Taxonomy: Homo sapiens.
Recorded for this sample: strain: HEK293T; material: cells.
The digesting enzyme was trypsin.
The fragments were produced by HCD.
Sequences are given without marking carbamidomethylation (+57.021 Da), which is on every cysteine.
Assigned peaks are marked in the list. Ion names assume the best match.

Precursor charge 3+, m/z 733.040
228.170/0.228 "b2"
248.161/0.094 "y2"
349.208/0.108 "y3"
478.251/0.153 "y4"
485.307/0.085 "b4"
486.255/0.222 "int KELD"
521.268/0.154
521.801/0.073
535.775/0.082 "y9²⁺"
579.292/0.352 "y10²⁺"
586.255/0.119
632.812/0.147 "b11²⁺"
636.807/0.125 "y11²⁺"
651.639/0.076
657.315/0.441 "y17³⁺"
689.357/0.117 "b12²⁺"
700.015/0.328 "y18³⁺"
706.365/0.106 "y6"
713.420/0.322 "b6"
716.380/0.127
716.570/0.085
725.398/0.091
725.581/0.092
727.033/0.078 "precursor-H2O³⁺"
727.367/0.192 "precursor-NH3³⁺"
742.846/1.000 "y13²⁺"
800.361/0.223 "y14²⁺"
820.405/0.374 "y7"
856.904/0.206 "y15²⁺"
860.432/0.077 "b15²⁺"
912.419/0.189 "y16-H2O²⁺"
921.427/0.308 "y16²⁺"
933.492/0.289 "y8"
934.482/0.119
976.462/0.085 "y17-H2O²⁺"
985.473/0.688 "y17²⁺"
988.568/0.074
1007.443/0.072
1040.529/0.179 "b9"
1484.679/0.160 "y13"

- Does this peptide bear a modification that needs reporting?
  No, none.

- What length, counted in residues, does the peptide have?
  19 residues long.

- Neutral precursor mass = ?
  2196.098 Da, which is the difference m/z − 1.00728 multiplied by 3.

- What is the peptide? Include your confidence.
  VKKELDPDDSHLNLDETTK [0.99]